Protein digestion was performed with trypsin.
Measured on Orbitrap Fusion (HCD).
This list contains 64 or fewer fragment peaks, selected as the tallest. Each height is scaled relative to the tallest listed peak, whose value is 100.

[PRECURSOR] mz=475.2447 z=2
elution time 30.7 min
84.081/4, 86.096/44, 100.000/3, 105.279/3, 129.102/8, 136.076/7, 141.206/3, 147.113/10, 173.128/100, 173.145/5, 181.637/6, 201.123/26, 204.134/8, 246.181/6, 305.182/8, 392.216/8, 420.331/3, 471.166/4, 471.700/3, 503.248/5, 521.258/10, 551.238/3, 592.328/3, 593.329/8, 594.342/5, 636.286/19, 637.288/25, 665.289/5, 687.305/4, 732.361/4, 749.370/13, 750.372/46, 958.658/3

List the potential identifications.
SLIDESTGK
Confidence in the match: 99%

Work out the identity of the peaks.
147.113 y1, 204.134 y2, 305.182 y3, 392.216 y4, 521.258 y5, 636.286 y6, 749.370 y7, 201.123 b2, 129.102 y1-H2O, 503.248 y5-H2O, 173.128 a2, 84.081 Imm-K-NH3, 86.096 Imm-L/I

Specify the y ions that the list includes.
y1, y2, y3, y4, y5, y6 and y7.

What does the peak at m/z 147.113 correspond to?
The peak at m/z 147.113 belongs to y1, i.e. the last residue (K), charge 1+.

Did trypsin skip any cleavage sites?
No missed cleavages.

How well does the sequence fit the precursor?
Calculation gives m/z 475.2455, hence an error of -1.6 ppm.